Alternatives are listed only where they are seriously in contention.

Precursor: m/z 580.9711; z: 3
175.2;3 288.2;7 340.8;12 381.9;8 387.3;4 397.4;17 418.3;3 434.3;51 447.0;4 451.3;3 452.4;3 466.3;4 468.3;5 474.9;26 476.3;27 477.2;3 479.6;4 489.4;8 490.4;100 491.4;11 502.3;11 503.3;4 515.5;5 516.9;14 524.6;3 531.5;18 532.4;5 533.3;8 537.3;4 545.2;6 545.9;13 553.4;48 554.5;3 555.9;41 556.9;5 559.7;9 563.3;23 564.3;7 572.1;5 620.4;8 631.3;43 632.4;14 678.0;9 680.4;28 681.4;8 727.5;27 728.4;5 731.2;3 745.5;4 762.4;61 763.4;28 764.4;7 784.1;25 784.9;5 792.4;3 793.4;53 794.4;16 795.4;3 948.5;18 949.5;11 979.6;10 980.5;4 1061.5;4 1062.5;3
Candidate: [TMTpro]-DLM[Oxidation]LWMEDVIR
ID confidence: 99%
Competing matches: -
Modified residues: a TMTpro tag on the N-terminus and oxidation on M3
Monoisotopic mass: 1739.8911 Da
Precursor error: +0.2 ppm
Matched intensity: 67%
Cleavages seen: 9 of 10
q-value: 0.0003
Source protein: Spectrin beta chain, non-erythrocytic 1 (SPTBN1, Q01082)
Location: 1922-1932
Taxon: Homo sapiens
Ions assigned: 175.2: y1, 288.2: y2, 387.3: y3, 502.3: y4, 631.3: y5, 762.4: y6, 381.9: y6^2+, 948.5: y7, 474.9: y7^2+, 1061.5: y8, 531.5: y8^2+, 533.3: b2, 680.4: b3, 340.8: b3^2+, 793.4: b4, 397.4: b4^2+, 979.6: b5, 490.4: b5^2+, 555.9: b6^2+, 620.4: b7^2+, 678.0: b8^2+, 727.5: b9^2+, 784.1: b10^2+, 503.3: y4 isotope, 632.4: y5 isotope, 681.4: b3 isotope, 763.4: y6 isotope, 794.4: b4 isotope, 949.5: y7 isotope, 980.5: b5 isotope, 1062.5: y8 isotope

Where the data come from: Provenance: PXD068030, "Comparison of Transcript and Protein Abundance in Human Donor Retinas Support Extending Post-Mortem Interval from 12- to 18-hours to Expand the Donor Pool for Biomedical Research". Sample source (organism): Homo sapiens. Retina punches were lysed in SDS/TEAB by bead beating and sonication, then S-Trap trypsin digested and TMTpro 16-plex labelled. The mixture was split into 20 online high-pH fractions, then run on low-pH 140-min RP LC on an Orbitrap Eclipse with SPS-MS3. Sample details: material: retina (macular punch inferior to fovea); mixed in multiplex: post-mortem interval 12 h and 18 h, 7 donors; fraction: high pH fraction 26% acetonitrile. The protein sample was treated with trypsin for digestion. The measurements used Orbitrap Eclipse as the mass spectrometer and CID for fragmentation. Fragment tolerance: 0.5 m/z.